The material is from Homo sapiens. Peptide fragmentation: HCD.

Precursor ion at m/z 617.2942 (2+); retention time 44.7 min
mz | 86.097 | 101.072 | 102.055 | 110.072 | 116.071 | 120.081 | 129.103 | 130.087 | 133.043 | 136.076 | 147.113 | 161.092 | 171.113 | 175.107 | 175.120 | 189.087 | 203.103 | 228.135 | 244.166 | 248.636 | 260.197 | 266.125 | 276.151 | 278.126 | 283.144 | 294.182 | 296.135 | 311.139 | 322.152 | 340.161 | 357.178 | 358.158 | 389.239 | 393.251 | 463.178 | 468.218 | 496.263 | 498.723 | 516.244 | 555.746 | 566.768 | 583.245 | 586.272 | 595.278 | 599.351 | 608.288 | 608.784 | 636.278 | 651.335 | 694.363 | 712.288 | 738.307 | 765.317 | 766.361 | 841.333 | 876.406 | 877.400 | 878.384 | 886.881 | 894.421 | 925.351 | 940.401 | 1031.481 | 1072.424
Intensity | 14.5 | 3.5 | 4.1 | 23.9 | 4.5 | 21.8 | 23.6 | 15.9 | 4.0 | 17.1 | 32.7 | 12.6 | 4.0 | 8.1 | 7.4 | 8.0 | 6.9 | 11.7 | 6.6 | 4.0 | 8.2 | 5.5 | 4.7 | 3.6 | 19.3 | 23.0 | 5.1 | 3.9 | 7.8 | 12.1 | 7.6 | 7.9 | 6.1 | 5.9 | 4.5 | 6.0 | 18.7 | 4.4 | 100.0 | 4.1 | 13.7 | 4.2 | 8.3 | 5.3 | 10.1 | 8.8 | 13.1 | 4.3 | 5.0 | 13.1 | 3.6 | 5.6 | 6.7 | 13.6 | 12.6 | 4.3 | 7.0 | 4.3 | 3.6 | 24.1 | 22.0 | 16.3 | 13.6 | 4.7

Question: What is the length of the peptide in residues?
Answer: Number of residues: 10.

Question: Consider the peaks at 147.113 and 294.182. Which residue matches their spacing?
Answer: It works out to 147.069, which fits phenylalanine (F) (residue mass 147.068).

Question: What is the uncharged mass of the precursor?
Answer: A neutral mass of 1232.574 Da follows from (m/z − 1.00728) × 2.

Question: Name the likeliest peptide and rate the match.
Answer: TTHQDEEVFK
Match confidence: 99%
Next best: none found

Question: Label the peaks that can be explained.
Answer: 147.113 y1 | 294.182 y2 | 393.251 y3 | 651.335 y5 | 766.361 y6 | 894.421 y7 | 1031.481 y8 | 516.244 y8^2+ | 566.768 y9^2+ | 203.103 b2 | 340.161 b3 | 468.218 b4 | 583.245 b5 | 712.288 b6 | 841.333 b7 | 940.401 b8 | 129.103 y1-H2O | 130.087 y1-NH3 | 876.406 y7-H2O | 877.400 y7-NH3 | 322.152 b3-H2O | 175.107 a2 | 608.288 p-H2O^2+ | 608.784 p-NH3^2+ | 266.125 internal HQ | 358.158 internal EEV | 101.072 immonium Q | 102.055 immonium E | 110.072 immonium H | 120.081 immonium F

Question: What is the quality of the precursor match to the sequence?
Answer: Calculation gives m/z 617.2909, hence an error of +5.3 ppm.

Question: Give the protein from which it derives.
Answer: Ubiquitin conjugation factor E4 B (UBE4B, O95155), residues 508 to 517.

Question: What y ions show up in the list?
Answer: y1, y2, y3, y5, y6, y7, y8 and y9.

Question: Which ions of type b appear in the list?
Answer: b2, b3, b4, b5, b6, b7 and b8.